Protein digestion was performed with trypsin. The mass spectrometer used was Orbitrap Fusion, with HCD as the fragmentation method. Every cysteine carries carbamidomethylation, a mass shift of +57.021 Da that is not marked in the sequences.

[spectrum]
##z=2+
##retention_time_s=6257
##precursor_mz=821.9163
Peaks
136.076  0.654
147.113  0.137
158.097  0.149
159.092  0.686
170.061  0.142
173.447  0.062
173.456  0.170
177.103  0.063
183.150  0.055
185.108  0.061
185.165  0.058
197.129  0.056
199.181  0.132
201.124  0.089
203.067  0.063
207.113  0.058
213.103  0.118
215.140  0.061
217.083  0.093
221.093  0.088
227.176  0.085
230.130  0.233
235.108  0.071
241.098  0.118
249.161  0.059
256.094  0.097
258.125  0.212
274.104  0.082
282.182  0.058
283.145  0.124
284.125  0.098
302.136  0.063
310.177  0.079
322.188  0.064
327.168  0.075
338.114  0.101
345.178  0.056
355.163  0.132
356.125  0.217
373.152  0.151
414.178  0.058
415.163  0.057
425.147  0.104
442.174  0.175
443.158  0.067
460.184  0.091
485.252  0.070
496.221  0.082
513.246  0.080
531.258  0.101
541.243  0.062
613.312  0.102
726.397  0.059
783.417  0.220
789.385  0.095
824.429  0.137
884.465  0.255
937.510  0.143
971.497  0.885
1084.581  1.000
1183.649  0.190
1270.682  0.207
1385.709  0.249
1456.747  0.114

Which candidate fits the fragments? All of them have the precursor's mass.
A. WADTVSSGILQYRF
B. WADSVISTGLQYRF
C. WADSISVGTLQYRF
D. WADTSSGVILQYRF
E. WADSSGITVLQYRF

Answer: B
Looking at matched b and y ions, we get 9 for A, 15 for B, 12 for C, 9 for D and 11 for E.

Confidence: near certain
Assigned peaks: 136.076: immonium Y; 159.092: immonium W; 201.124: int. IS; 203.067: int. DS; 230.130: a2; 256.094: int. ADS-H2O; 258.125: b2; 274.104: int. ADS; 284.125: int. DSV-H2O; 302.136: int. DSV; 322.188: y2; 373.152: b3; 442.174: b4-H2O; 460.184: b4; 485.252: y3; 541.243: b5-H2O; 613.312: y4; 726.397: y5; 783.417: y6; 884.465: y7; 971.497: y8; 1084.581: y9; 1183.649: y10; 1270.682: y11; 1385.709: y12; 1456.747: y13